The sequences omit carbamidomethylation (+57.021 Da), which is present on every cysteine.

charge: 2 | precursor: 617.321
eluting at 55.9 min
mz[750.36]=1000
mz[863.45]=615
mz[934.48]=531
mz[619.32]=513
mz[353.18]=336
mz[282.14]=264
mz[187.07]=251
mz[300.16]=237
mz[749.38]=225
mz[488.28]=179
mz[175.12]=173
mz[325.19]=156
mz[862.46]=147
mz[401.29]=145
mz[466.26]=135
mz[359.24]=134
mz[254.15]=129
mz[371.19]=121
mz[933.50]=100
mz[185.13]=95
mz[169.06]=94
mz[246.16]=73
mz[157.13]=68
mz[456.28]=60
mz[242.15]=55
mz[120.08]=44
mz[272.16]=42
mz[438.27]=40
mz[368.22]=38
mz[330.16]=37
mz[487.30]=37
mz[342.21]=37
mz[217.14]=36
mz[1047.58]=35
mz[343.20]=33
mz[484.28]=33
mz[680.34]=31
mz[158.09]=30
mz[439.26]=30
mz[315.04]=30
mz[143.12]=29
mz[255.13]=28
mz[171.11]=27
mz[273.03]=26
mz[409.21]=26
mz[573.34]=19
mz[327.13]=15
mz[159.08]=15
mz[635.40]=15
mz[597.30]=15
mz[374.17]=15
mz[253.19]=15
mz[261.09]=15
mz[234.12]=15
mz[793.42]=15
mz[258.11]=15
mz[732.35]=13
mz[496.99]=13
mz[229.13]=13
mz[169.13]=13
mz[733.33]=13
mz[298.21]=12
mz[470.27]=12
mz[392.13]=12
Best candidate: EGLALMMQ(deam)LAR, 99%
Modifications: deamidation on Q8
Elemental formula: C52H92N14O16S2
Intensity explained: 79%
Bonds covered: 9 of 10
From protein: DNA repair protein RAD51 homolog 4 (RAD51D, O75771)
Taxon: Homo sapiens
Residues the ladder does not order: E1-G2
Fragment annotation: 175.12 (y1), 246.16 (y2), 359.24 (y3), 488.28 (y4), 619.32 (y5), 750.36 (y6), 863.45 (y7), 934.48 (y8), 1047.58 (y9), 187.07 (b2), 300.16 (b3), 371.19 (b4), 484.28 (b5), 158.09 (y1-NH3), 229.13 (y2-NH3), 342.21 (y3-NH3), 470.27 (y4-H2O), 733.33 (y6-NH3), 169.06 (b2-H2O), 282.14 (b3-H2O), 353.18 (b4-H2O), 466.26 (b5-H2O), 597.30 (b6-H2O), 159.08 (a2), 272.16 (a3), 343.20 (a4), 456.28 (a5), 143.12 (GL-CO internal), 157.13 (LA-CO internal), 171.11 (GL internal), 185.13 (LA internal), 242.15 (GLA internal), 261.09 (MQ(deam) internal), 298.21 (LAL internal), 374.17 (MQ(deam)L internal), 392.13 (MMQ(deam) internal)

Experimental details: Organism: Homo sapiens. Protease: trypsin. Fragmentation was carried out by HCD.